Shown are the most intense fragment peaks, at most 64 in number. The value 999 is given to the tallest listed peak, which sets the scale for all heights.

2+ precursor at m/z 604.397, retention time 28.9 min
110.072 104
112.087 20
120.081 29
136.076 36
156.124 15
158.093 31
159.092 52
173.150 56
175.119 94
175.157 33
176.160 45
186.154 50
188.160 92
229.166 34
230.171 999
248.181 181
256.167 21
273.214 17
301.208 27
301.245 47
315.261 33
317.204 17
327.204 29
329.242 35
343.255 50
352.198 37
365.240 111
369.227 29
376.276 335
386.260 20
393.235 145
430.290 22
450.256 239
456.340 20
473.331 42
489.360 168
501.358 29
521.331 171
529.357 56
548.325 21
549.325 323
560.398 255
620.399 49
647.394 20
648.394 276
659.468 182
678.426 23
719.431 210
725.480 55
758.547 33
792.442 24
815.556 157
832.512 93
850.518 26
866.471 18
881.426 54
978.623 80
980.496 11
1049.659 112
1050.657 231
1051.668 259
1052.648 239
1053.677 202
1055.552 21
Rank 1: (tmt)-YGVVALK(tmt)
Certainty: 99%
Mods: a TMT 6/10/11-plex tag on the N-terminus and a TMT 6/10/11-plex tag on K7; Species: Homo sapiens; Precursor neutral mass: 1206.779 Da
Assignments: 230.171 (cleaved tag); 376.276 (y1); 549.325 (b3); 648.394 (b4); 560.398 (y3); 450.256 (b2); 719.431 (b5); 659.468 (y4); 521.331 (a3); 489.360 (y2); 815.556 (y6); 393.235 (b1); 365.240 (a1); 832.512 (b6); 620.399 (a4); 136.076 (Imm-Y); 327.204 (internal GVVA); 256.167 (internal GVV)

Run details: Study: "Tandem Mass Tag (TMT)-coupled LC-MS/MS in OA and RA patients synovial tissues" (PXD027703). The sample was taken from Homo sapiens. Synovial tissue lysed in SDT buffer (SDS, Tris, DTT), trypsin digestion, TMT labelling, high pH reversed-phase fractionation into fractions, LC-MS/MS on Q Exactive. Sample conditions: run type: fraction series; material: synovial tissue; mixed groups: rheumatoid arthritis pools and osteoarthritis pools; extract: high pH reversed-phase peptide fraction. The protease here was trypsin. Note that the data were acquired on Q Exactive with HCD fragmentation.